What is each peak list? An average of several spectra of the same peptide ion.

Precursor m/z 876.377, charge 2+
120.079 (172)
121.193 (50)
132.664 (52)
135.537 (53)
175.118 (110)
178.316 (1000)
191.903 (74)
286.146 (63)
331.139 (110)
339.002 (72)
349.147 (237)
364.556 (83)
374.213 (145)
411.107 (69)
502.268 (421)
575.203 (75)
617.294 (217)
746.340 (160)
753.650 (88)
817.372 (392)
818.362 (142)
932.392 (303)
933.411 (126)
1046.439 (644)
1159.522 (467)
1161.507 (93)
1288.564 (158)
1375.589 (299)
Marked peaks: 175.118 = y1+; 374.213 = y3+; 502.268 = y4+; 617.294 = y5+; 746.340 = y6+; 817.372 = y7+; 932.392 = y8+; 1046.439 = y9+; 1159.522 = y10+; 1288.564 = y11+; 1375.589 = y12+; 286.146 = y2-NH3+; 575.203 = b6-H2O+; 120.079 = F immonium; 818.362 = y7+ 13C; 933.411 = y8+ 13C
Assignment: GN[Deamidated]GFSELNDAEDQAQR [high]
Modified residues: deamidation on N2
Monoisotopic mass: 1750.7394 Da
Matched intensity: 66%
Source protein: Lysine--tRNA ligase (lysS, P0A8N3)

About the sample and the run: Species of origin: Escherichia coli. Fragmentation = HCD.